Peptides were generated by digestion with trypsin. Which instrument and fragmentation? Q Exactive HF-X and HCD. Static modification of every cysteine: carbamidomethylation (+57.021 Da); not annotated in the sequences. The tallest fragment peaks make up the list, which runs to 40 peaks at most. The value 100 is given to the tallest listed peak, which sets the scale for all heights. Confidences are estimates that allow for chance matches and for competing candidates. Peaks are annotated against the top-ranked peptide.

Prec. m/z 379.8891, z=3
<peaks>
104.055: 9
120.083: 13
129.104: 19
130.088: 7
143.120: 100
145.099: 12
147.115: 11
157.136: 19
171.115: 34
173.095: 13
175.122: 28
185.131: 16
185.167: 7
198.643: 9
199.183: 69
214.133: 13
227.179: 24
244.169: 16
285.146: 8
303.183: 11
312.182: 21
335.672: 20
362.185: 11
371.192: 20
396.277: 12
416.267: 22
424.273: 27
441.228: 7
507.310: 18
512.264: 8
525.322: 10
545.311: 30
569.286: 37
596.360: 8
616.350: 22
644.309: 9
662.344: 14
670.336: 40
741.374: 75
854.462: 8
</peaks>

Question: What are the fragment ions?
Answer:
* 143.120 = a2
* 145.099 = int AT-CO
* 157.136 = int IA-CO
* 171.115 = b2
* 173.095 = int AT
* 175.122 = y1
* 185.131 = int IA
* 199.183 = int II-CO
* 227.179 = int II
* 285.146 = y5^2
* 312.182 = y2
* 335.672 = y6^2
* 362.185 = y7-H2O^2
* 371.192 = y7^2
* 441.228 = y3
* 512.264 = y4
* 569.286 = y5
* 670.336 = y6
* 741.374 = y7
* 854.462 = y8

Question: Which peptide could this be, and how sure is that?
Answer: AVIIATGAEHR
Estimated confidence: 99%

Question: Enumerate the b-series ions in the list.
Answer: b2.

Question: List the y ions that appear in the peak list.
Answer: y1, y2, y3, y4, y5, y6, y7 and y8.

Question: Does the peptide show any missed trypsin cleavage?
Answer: It has none.

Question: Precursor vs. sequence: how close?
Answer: Calculated m/z: 379.8840; error: +13.4 ppm.